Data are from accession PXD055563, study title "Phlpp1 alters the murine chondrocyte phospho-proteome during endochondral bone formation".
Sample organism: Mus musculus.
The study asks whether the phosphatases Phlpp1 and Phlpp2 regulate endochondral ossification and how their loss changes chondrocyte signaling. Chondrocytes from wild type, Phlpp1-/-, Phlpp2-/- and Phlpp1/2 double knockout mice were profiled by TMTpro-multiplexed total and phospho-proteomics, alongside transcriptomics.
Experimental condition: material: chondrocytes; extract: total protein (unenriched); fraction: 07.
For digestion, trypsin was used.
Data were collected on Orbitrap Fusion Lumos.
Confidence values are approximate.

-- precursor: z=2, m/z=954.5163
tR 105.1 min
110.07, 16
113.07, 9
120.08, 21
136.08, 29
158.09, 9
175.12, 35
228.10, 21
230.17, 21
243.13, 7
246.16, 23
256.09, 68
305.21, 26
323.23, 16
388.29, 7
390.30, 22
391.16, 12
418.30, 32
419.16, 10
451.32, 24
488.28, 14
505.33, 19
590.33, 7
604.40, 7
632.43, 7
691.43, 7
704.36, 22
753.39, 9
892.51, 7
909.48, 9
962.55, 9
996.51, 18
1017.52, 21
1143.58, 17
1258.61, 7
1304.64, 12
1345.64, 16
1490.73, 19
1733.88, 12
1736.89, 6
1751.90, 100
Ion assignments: y1 at 175.12 | y2 at 246.16 | y4 at 488.28 | y6 at 704.36 | y9 at 1017.52 | y12 at 1304.64 | y14 at 1490.73 | b1 at 418.30 | b2 at 505.33 | b3 at 604.40 | b4 at 691.43 | b7 at 962.55 | y1-NH3 at 158.09 | a1 at 390.30 | cleaved tag at 305.21
Best match: [TMTpro]-LSVSAEALESELEAR
P(correct): 0.99
Formula: C75[13C]7H139N19[15N]2O30 | Theoretical neutral mass: 1907.0172 Da | Matched intensity: 37% | Bond coverage: 10 of 14 | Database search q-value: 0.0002 | Observed mass: 1907.018 Da | Order not fixed by the main ion series: A5-E6, L8-E9, S10-E11, L12-E13